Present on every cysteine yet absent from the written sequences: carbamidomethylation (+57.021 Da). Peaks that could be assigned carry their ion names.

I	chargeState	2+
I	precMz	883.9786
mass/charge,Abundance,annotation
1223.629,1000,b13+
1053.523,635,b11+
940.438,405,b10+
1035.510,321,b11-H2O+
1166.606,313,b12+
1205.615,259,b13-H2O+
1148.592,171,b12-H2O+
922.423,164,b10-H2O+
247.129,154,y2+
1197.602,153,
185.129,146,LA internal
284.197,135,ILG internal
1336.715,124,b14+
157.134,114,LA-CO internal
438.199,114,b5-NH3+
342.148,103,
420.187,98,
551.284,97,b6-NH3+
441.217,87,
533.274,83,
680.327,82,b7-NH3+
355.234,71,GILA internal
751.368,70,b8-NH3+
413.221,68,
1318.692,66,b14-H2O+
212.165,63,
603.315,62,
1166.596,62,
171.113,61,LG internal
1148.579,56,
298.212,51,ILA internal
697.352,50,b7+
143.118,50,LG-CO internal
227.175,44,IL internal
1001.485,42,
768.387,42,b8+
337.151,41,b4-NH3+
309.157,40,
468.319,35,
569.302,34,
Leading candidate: QPGATLEAGDILGILALD, 0.90
Modified residues: none | Formula: C78H131N19O27 | Calculated monoisotopic mass: 1765.9462 Da | Explained intensity: 83% | Bonds covered: 8 of 17 | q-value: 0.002 | Taxon: Sordaria macrospora | Specificity: one end was not made by the enzyme | Residues whose order the peaks leave open: Q1-E7, G9-D10, L15-A16, L17-D18

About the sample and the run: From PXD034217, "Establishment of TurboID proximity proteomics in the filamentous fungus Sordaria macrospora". The sample under study is from Sordaria macrospora. Sample details: material: mycelium; medium: Sordaria Westergaard's medium with 50 nM biotin and 40 mg/L arginine; time: 4 days growth; treatment: biotin boost 10 µM, 30 min; extract: biotin affinity purification (Strep-Tactin). The protein sample was treated with trypsin for digestion. The data come from Q Exactive HF. Fragment peaks have been charge-reduced to 1+ wherever their charge could be determined.